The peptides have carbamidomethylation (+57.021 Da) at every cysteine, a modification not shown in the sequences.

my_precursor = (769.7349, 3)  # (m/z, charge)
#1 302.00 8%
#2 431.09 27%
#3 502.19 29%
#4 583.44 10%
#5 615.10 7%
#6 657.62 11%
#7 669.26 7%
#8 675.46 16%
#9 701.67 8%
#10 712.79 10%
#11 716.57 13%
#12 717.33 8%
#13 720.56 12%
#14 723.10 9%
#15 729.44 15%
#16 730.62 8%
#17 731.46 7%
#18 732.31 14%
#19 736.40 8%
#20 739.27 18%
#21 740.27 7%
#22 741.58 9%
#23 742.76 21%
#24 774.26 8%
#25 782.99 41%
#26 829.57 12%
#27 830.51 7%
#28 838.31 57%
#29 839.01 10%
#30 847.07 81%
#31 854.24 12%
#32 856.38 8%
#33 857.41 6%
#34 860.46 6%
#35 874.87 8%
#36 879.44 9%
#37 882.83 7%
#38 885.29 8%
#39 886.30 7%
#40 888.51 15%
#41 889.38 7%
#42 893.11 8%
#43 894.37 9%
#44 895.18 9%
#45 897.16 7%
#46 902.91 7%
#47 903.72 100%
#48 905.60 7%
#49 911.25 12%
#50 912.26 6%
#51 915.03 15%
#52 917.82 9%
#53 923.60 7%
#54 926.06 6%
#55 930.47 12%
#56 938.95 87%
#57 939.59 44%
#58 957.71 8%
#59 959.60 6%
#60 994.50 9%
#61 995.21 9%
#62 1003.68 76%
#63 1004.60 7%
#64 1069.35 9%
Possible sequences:
  (fo)-AAMEALQSQALHATSQQPLRK (very likely)
Modified residues: formylation on the N-terminus
Elemental formula: C97H163N31O32S
Mass error: +1.2 ppm
Bonds covered: 11 of 20
Measured neutral mass: 2306.183 Da
Fragment matches:
#1 302.00 8% b3
#2 431.09 27% b4
#3 502.19 29% b5
#4 583.44 10% y10 2+
#5 615.10 7% b6
#6 657.62 11% ?
#7 669.26 7% ?
#8 675.46 16% y12 2+
#9 701.67 8% ?
#10 712.79 10% ?
#11 716.57 13% ?
#12 717.33 8% ?
#13 720.56 12% ?
#14 723.10 9% ?
#15 729.44 15% ?
#16 730.62 8% ?
#17 731.46 7% ?
#18 732.31 14% ?
#19 736.40 8% ?
#20 739.27 18% y13 2+
#21 740.27 7% ?
#22 741.58 9% ?
#23 742.76 21% ?
#24 774.26 8% ?
#25 782.99 41% y14 2+
#26 829.57 12% ?
#27 830.51 7% ?
#28 838.31 57% ?
#29 839.01 10% ?
#30 847.07 81% y15 2+
#31 854.24 12% ?
#32 856.38 8% y7
#33 857.41 6% ?
#34 860.46 6% ?
#35 874.87 8% ?
#36 879.44 9% ?
#37 882.83 7% ?
#38 885.29 8% ?
#39 886.30 7% ?
#40 888.51 15% ?
#41 889.38 7% ?
#42 893.11 8% ?
#43 894.37 9% ?
#44 895.18 9% ?
#45 897.16 7% ?
#46 902.91 7% ?
#47 903.72 100% y16 2+
#48 905.60 7% ?
#49 911.25 12% ?
#50 912.26 6% ?
#51 915.03 15% ?
#52 917.82 9% ?
#53 923.60 7% ?
#54 926.06 6% ?
#55 930.47 12% ?
#56 938.95 87% y17 2+
#57 939.59 44% ?
#58 957.71 8% y8
#59 959.60 6% ?
#60 994.50 9% ?
#61 995.21 9% ?
#62 1003.68 76% y18 2+
#63 1004.60 7% ?
#64 1069.35 9% y19 2+

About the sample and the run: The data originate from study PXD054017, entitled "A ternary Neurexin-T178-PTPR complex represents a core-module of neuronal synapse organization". The study's record names Mus musculus and Rattus norvegicus. Brain or neuron membrane fractions solubilized in CL-91, affinity-purified, run briefly on SDS-PAGE, lanes cut in two sections, in-gel trypsin digest; nanoLC C18, acetic acid/acetonitrile gradient, Orbitrap Elite (CID top10) or Q Exactive HF-X (HCD top25), positive mode. The peptides result from digestion with trypsin. The technique used to fragment the peptides was CID. MS2 resolution: low (0.5 m/z tolerance).